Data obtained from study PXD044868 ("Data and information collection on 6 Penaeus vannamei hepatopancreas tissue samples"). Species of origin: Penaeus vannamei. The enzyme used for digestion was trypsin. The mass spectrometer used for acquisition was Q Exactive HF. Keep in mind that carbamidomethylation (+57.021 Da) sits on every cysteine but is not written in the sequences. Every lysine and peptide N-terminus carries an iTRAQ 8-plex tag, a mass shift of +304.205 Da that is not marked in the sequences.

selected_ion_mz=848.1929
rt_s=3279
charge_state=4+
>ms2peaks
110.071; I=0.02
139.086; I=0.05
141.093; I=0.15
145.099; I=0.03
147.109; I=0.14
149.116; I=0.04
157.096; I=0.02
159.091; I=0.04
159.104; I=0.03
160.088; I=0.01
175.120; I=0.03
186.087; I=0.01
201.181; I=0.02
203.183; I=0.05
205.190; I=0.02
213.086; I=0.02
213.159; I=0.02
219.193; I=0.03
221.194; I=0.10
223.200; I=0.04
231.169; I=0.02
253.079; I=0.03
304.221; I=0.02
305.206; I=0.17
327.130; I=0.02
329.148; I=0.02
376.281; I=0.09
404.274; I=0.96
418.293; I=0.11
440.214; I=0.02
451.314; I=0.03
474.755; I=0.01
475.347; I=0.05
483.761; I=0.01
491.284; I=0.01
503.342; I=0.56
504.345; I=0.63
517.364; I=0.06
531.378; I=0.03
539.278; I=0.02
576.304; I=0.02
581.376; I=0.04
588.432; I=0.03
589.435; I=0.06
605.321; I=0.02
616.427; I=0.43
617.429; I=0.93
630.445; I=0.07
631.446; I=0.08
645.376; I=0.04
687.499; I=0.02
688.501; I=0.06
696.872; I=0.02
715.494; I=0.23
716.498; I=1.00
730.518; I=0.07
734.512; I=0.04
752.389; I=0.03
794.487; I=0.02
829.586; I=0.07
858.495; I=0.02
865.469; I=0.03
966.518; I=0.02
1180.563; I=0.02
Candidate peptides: {"ADNFLTQGQLLPDNLVGACAEGGVPIIM(ox)R": 0.90}
Chemical formula: C140[13C]7H241N40[15N]O46S2 | Calculated monoisotopic mass: 3388.7426 Da | Precursor error: -0.0 ppm | Bonds covered: 8 of 28 | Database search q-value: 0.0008 | Protein match: S-formylglutathione hydrolase (C7M84_002158, A0A3R7QHJ7) | Residues: 197-225 | Protein's organism: Penaeus vannamei
Ion assignments: 175.12 is y1; 645.38 is y5; 858.50 is y8; 491.28 is b2; 605.32 is b3; 752.39 is b4; 865.47 is b5; 966.52 is b6; 581.38 is y5-CH4SO; 794.49 is y8-CH4SO